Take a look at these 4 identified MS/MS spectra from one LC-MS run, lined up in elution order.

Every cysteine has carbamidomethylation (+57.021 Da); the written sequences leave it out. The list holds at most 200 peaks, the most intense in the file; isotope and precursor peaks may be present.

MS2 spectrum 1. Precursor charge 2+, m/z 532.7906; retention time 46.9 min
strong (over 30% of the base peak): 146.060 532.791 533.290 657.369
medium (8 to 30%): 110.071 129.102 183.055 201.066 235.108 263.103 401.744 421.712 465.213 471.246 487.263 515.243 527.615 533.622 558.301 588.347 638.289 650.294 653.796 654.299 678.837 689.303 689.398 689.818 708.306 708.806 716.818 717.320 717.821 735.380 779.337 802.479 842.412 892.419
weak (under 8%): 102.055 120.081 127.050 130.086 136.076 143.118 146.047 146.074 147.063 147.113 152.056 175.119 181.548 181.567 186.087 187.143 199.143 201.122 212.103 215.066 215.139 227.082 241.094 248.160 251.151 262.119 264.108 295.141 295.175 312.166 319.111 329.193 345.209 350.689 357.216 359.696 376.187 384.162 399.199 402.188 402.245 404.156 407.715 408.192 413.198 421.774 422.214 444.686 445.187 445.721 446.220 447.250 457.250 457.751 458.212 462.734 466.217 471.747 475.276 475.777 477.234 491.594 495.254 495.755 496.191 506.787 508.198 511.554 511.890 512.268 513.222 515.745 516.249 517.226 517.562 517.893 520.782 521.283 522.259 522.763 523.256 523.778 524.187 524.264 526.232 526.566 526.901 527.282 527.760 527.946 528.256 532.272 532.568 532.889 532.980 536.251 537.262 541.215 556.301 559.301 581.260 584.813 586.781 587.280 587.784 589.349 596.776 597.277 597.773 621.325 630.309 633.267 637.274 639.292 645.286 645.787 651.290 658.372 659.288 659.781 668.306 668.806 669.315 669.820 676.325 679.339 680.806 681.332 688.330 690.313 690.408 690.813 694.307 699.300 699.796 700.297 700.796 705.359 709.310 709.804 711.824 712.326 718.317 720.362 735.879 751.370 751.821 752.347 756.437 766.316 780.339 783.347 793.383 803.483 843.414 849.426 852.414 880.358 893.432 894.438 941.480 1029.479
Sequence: DFITSRPTK (confidence 99%)
Modified residues: none
Precursor mass error: +0.4 ppm
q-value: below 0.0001
Protein's organism: Mus musculus
Peak assignments: 120.081 = imm F; 129.102 = y1-H2O; 130.086 = y1-NH3; 147.113 = y1; 235.108 = a2; 248.160 = y2; 263.103 = b2; 264.108 = b2 isotope; 345.209 = y3; 376.187 = b3; 401.744 = y7++; 402.245 = y7++ isotope; 475.276 = y8++; 475.777 = y8++ isotope; 477.234 = b4; 532.791 = parent++; 533.290 = parent++ isotope; 588.347 = y5; 589.349 = y5 isotope; 689.398 = y6; 690.408 = y6 isotope; 720.362 = b6; 802.479 = y7; 803.483 = y7 isotope
Further peaks fit a co-eluting peptide: KLDYGQHVVAGTPGR (3+), giving 175.119 = y1; 329.193 = y3; 357.216 = b3; 487.263 = y5; 558.301 = y6; 657.369 = y7; 705.359 = b6; 756.437 = y8; 842.412 = b7; 941.480 = b8

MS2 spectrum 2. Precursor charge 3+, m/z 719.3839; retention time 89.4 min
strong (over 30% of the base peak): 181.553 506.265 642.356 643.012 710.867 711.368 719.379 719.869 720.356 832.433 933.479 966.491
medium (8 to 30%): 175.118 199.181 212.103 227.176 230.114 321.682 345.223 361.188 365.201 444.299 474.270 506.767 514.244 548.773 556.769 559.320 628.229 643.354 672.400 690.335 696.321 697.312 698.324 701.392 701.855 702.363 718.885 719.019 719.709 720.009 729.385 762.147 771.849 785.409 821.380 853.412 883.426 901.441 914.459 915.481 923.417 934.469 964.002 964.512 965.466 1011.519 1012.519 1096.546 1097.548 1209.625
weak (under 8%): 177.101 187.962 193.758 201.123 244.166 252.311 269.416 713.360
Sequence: LIPSAVATGTFSPNASPGAEIR (confidence 90%)
Modified residues: none
Precursor mass error: +1.2 ppm
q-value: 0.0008
Protein's organism: Mus musculus
Peak assignments: 175.118 = y1; 199.181 = a2; 212.103 = internal-ATG-H2O; 227.176 = b2; 230.114 = internal-ATG; 321.682 = y6++; 365.201 = y7++; 506.265 = y10++; 506.767 = y10++ isotope; 642.356 = y6; 643.354 = y6 isotope; 702.363 = y14++; 719.379 = parent+++; 719.709 = parent+++ isotope; 729.385 = y7; 914.459 = y9; 1011.519 = y10; 1012.519 = y10 isotope

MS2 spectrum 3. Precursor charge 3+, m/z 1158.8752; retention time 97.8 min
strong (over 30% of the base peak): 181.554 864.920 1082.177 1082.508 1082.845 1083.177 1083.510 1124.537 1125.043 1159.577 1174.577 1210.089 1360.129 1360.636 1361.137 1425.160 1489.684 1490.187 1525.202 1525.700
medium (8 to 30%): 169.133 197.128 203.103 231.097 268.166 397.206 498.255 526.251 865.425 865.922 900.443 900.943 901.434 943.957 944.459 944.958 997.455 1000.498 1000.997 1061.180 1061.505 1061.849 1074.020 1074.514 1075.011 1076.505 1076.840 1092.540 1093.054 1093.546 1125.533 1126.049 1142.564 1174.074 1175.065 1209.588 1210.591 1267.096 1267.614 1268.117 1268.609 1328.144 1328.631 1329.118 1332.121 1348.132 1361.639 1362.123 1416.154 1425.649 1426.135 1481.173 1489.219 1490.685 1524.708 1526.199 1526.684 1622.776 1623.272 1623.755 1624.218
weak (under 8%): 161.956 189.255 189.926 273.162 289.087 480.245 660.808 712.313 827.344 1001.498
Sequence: TEPVAEEGEDAVTM[Oxidation]LSAPEALTEEEQEELRR (confidence 90%)
Modified residues: oxidation on M14
Precursor mass error: +1.3 ppm
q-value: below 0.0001
Protein's organism: Mus musculus
Peak assignments: 203.103 = a2; 231.097 = b2; 268.166 = internal-PVA; 397.206 = internal-EPVA; 480.245 = y7++; 498.255 = b5; 526.251 = internal-PVAEE; 864.920 = y14++; 865.425 = y14++ isotope; 865.922 = y14++ 2nd isotope; 900.443 = y15++; 900.943 = y15++ isotope; 943.957 = y16++; 944.459 = y16++ isotope; 944.958 = y16++ 2nd isotope; 1000.498 = y17++; 1000.997 = y17++ isotope; 1001.498 = y17++ 2nd isotope; 1074.020 = y18++; 1074.514 = y18++ isotope; 1075.011 = y18++ 2nd isotope; 1082.177 = y29+++; 1082.508 = y29+++ isotope; 1082.845 = y29+++ 2nd isotope; 1083.177 = y29+++ 3rd isotope; 1092.540 = y19-CH4SO++; 1124.537 = y19++; 1125.043 = y19++ isotope; 1174.074 = y20++; 1174.577 = y20++ isotope; 1209.588 = y21++; 1210.089 = y21++ isotope; 1210.591 = y21++ 2nd isotope; 1267.096 = y22++; 1328.144 = y24-CH4SO++; 1360.129 = y24++; 1360.636 = y24++ isotope; 1361.137 = y24++ 2nd isotope; 1361.639 = y24++ 3rd isotope; 1416.154 = y25-NH3++; 1524.708 = y27++; 1525.202 = y27++ isotope; 1525.700 = y27++ 2nd isotope; 1526.199 = y27++ 3rd isotope; 1622.776 = y29++; 1623.272 = y29++ isotope

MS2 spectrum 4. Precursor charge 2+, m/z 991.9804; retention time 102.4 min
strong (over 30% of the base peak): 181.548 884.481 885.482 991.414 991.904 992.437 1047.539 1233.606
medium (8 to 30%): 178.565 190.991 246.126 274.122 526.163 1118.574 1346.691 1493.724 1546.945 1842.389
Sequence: CLSEFLDAYPVENQGLK (confidence 90%)
Modified residues: only the fixed ones
Precursor mass error: +0.4 ppm
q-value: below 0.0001
Protein's organism: Mus musculus
Peak assignments: 246.126 = a2; 274.122 = b2; 884.481 = y8; 885.482 = y8 isotope; 1047.539 = y9; 1118.574 = y10; 1233.606 = y11; 1346.691 = y12

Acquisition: Taxon: Mus musculus. Immortalized mouse bone-marrow-derived macrophages were stimulated with hexa-acylated Kdo2-lipid A or tetra-acylated lipid IVa extracellularly, by transfection, or by Pam3CSK4 priming followed by transfection (non-canonical inflammasome stimulation), and profiled by label-free proteomics. These runs are a pilot comparing acyloxyacyl hydrolase (AOAH) knockout and wild-type macrophages under double stimulation with Kdo2-lipid A. Sample details: strain: immortalized bone-marrow-derived macrophages (iBMDM); material: cells; genotype: wild type; treatment: Pam3CSK4 priming then transfected Kdo2-lipid A (double stimulation); time: 6 h priming then 24 h transfection. Peptides were produced with trypsin as the protease. The mass spectrometer used was LTQ Orbitrap Elite, with HCD as the fragmentation method.